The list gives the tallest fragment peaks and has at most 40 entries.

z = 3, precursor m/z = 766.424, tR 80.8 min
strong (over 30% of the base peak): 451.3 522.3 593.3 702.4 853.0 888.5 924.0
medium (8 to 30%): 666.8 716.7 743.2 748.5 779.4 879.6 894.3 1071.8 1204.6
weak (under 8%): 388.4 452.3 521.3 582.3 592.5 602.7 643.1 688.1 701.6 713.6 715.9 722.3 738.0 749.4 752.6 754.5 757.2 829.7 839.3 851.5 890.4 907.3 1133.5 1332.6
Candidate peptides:
* [+304.2071]-NFINNP[+15.9949]LAQADWAAK[+304.2071] (0.70)
Neutral mass: 2296.250 Da
Fragment assignments: b13 2+ = 888.5; y2 = 522.3; b12 2+ = 853.0; b14 2+ = 924.0; y1 = 451.3; y3 = 593.3; b10 2+ = 702.4; y4 = 779.4; b13-H2O 2+ = 879.6; b8 = 1204.6; y5 = 894.3; b9 2+ = 666.8; b5 = 907.3; b8 2+ = 602.7; b7 = 1133.5; y1 M+1 = 452.3; b9 = 1332.6; b5-NH3 = 890.4

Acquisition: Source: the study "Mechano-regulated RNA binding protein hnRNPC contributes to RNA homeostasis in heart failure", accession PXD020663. The sample was prepared from Homo sapiens. FASP tryptic digestion, TMTpro 16-plex or TMT 10-plex labelling, basic reversed-phase prefractionation into 10 concatenated fractions, nanoLC on C18 Orbitrap Fusion Lumos, data-dependent SPS-MS3 reporter quantitation. Peptides were generated by digestion with trypsin. Precursors were fragmented using CID; instrument: Orbitrap Fusion Lumos. Fragment tolerance: 0.5 m/z.